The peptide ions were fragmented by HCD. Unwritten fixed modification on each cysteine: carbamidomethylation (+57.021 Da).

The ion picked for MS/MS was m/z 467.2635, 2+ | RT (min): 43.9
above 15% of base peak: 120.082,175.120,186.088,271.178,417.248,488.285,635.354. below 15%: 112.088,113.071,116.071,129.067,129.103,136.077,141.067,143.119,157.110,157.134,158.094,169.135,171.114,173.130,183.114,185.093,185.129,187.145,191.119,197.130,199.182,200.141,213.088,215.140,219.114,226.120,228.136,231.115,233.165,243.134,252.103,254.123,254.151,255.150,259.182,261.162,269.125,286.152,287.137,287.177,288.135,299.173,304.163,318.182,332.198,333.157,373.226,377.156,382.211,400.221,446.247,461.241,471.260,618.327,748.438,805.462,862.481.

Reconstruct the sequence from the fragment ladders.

Since the precursor at m/z 467.2635 has charge 2+, its neutral mass is 932.512 Da.

y ladder from the C-terminus, baseline water + proton = 19.018:
y1 175.120: +156.102 = R
y2 304.163: +129.043 = E
y3 417.248: +113.085 = L/I
y4 488.285: +71.037 = A
y5 635.354: +147.069 = F
y6 748.438: +113.084 = L/I
y7 805.462: +57.024 = G
y8 862.481: +57.019 = G
Step from the last y ion to MH+: 71.04 = A

b series from the N-terminal end, starting value H+ (1.007):
b(n) 129.067: +128.060 = possibly Q, or A + G
b(n) 186.088: +57.021 = G
b(n) 299.173: +113.085 = L/I
b(n) 446.247: +147.074 = F

The matched peptide reads AGGLFAIER and has a calculated mass of 932.508 Da. These steps cannot tell L from I.

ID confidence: 99%
Labelled peaks:
* 112.088 = R-NH3 immonium
* 120.082 = F immonium
* 129.067 = b2
* 143.119 = int(GL-CO)
* 157.110 = y1-H2O
* 157.134 = int(AI-CO)
* 158.094 = a3
* 171.114 = int(GL)
* 175.120 = y1
* 185.129 = int(AI)
* 186.088 = b3
* 191.119 = int(FA-CO)
* 215.140 = int(IE-CO)
* 219.114 = int(FA)
* 228.136 = int(GGL)
* 233.165 = int(LF-CO)
* 243.134 = int(IE)
* 261.162 = int(LF)
* 271.178 = a4
* 286.152 = y2-H2O
* 287.137 = y2-NH3
* 299.173 = b4
* 304.163 = y2
* 318.182 = y5^2
* 332.198 = int(LFA)
* 400.221 = y3-NH3
* 417.248 = y3
* 446.247 = b5
* 461.241 = int(FAIE)
* 471.260 = y4-NH3
* 488.285 = y4
* 618.327 = y5-NH3
* 635.354 = y5
* 748.438 = y6
* 805.462 = y7
* 862.481 = y8